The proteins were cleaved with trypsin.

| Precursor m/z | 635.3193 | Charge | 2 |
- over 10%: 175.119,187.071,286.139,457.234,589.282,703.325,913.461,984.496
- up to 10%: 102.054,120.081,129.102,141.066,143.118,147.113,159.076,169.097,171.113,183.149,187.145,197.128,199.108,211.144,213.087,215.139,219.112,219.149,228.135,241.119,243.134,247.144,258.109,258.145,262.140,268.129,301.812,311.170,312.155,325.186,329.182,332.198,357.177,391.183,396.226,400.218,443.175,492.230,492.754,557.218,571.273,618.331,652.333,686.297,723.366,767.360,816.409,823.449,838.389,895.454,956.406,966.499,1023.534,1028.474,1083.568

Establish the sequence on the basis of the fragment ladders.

Precursor m/z 635.3193, charge 2+, neutral mass 1268.624 Da.

Take water plus a proton (19.018) as the start and read the y series from the C-terminus:
y1 147.113: +128.095 = K
y2 262.140: +115.027 = D
y3 391.183: +129.043 = E
y4 492.230: +101.047 = T
y5 589.282: +97.052 = P
y6 703.325: +114.043 = N
y7 816.409: +113.084 = L/I
y8 913.461: +97.052 = P
y9 984.496: +71.035 = A
y10 1083.568: +99.072 = V
From the last y ion to the intact peptide (MH+): 186.06 = a gap (could be W, or A + D, or E + G, in either order)

b series, read from the N-terminus, starting from a proton (1.007):
b ion 187.071: +186.064 = a gap (could be W, or A + D, or E + G, in either order)
b ion 286.139: +99.068 = V
b ion 357.177: +71.038 = A

Combined: [186.064]VAPLNPTEDK. These steps give only the mass of each gap. Read L as L or I.

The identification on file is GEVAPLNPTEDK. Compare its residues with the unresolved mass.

- GE: calculated 186.064, observed 186.064
Peptide mass: 1268.625 Da (calculated).

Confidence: 99%
Identified fragments: imm. E = 102.054, y1-18 = 129.102, int VA-28 = 143.118, y1 = 147.113, a2 = 159.076, int AP = 169.097, int VA = 171.113, int PL-28 = 183.149, b2 = 187.071, int PT = 199.108, int PL = 211.144, int LN = 228.135, a3 = 258.145, y2 = 262.140, b3-18 = 268.129, b3 = 286.139, int PLN = 325.186, a4 = 329.182, b4 = 357.177, y3 = 391.183, int APLN = 396.226, int PTED = 443.175, y8^2 = 457.234, y4 = 492.230, y9^2 = 492.754, y5-18 = 571.273, y5 = 589.282, int PLNPTE = 652.333, y6-17 = 686.297, y6 = 703.325, y7 = 816.409, y8-18 = 895.454, y8 = 913.461, y9 = 984.496, y10 = 1083.568